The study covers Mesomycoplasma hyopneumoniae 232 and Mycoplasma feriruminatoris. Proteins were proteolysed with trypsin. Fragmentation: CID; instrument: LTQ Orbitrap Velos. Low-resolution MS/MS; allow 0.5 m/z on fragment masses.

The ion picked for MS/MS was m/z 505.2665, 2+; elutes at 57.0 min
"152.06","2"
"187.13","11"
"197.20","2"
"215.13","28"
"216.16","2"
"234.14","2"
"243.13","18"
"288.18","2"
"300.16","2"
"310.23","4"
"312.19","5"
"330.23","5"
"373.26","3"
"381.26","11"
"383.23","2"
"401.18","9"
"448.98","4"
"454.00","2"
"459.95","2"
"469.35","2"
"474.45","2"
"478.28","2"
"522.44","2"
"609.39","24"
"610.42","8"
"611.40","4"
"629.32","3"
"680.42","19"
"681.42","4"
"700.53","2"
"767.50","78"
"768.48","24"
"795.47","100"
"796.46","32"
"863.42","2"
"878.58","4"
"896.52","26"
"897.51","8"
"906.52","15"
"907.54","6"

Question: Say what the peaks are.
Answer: 795.47 y_7, 796.46 y_7 13C, 215.13 b_2, 896.52 y_8, 609.39 y_5, 680.42 y_6, 381.26 y_3, 187.13 a_2, 401.18 b_4, 897.51 y_8 13C, 610.42 y_5 13C, 330.23 b_3, 312.19 b_3-H2O, 681.42 y_6 13C, 448.98 y_8^2, 878.58 y_8-H2O, 373.26 a_4, 629.32 b_6, 234.14 y_2, 383.23 b_4-H2O, 197.20 b_2-H2O, 478.28 y_4-H2O, 863.42 b_8

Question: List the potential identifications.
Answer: LTDAIDFSK 90%

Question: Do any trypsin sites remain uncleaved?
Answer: No site was missed.

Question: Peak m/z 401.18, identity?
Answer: m/z 401.18 is labelled b_4, which refers to the first 4 residues (LTDA), charge 1+.